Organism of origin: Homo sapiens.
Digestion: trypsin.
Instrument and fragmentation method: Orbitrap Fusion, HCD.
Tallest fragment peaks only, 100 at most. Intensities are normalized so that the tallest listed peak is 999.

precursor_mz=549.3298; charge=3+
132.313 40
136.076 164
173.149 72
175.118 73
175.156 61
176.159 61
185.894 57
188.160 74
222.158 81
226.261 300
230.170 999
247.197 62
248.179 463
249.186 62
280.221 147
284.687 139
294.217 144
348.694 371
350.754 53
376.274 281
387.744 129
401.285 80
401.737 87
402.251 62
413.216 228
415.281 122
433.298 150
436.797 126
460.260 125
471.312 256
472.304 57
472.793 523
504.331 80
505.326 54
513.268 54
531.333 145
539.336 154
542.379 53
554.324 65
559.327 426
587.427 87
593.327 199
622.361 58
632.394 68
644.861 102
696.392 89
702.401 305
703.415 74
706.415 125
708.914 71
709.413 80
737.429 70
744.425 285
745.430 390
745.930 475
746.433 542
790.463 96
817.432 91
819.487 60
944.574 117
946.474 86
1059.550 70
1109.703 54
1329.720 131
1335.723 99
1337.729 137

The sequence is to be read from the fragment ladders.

Charge 3+ and m/z 549.3298 put the neutral mass of the precursor at 1644.968 Da.

y series, read from the C-terminus, starting from water plus a proton (19.018):
y1 376.274: +357.256 = K(+229.16)
y2 539.336: +163.062 = Y
y3 702.401: +163.065 = Y
y4 817.432: +115.031 = D
y5 946.474: +129.042 = E
y6 1059.550: +113.076 = L/I
From the last y ion to the intact peptide (MH+): 586.42 = K(+229.16) with the terminal +229.16

From the N-terminus, the b series, with one proton (1.007) as its origin:
b1 587.427: +586.420 = K(+229.16) with the terminal +229.16
b? 944.574: +357.147 = residues left unassigned
Last b -> MH+ - H2O (whole peptide): 683.39 = residues left unassigned

The match is (+229.16)-K(+229.16)LEDYYK(+229.16) (calculated mass 1644.970 Da). The masses do not tell L from I, so that choice is not read from the ladders.

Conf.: 0.99
Peak annotations:
136.076 → imm. Y
230.170 → cleaved tag
294.217 → b(1)^2+
350.754 → b(2)^2+
376.274 → y(1)
415.281 → b(3)^2+
472.793 → b(4)^2+
539.336 → y(2)
554.324 → b(5)^2+
587.427 → b(1)
702.401 → y(3)
817.432 → y(4)
944.574 → b(4)
946.474 → y(5)
1059.550 → y(6)